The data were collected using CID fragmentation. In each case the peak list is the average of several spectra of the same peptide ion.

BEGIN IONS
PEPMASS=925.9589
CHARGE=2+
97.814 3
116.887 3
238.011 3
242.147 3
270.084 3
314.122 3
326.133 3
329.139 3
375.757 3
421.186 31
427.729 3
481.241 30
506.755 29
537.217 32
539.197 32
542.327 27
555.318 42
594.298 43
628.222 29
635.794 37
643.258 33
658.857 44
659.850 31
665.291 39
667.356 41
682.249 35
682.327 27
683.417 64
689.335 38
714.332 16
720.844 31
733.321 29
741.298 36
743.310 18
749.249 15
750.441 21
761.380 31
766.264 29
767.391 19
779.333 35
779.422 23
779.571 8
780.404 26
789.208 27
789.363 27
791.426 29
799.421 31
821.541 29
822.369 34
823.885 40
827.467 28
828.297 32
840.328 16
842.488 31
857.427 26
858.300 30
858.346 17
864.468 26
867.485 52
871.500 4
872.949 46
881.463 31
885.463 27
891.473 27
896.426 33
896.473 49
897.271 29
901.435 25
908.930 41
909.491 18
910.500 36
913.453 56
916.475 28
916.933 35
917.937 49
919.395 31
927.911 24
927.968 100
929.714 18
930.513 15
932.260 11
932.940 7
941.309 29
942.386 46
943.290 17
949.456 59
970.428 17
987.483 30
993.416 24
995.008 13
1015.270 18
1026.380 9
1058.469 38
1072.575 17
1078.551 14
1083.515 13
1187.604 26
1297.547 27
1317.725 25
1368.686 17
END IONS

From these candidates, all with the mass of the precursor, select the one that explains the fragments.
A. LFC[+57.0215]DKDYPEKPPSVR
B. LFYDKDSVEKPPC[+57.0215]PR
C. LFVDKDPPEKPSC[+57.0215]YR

A, that is, LFC[+57.0215]DKDYPEKPPSVR. Compare the matched b and y ions: 10 for A, 2 for B and 0 for C.

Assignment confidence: 0.99
Interpreted peaks:
555.32	y5
683.42	y6
909.49	y8
1072.58	y9
1187.60	y10
594.30	y10^2
421.19	b3
779.33	b6
942.39	b7
789.36	b13^2
891.47	y8-H2O
916.93	p-H2O^2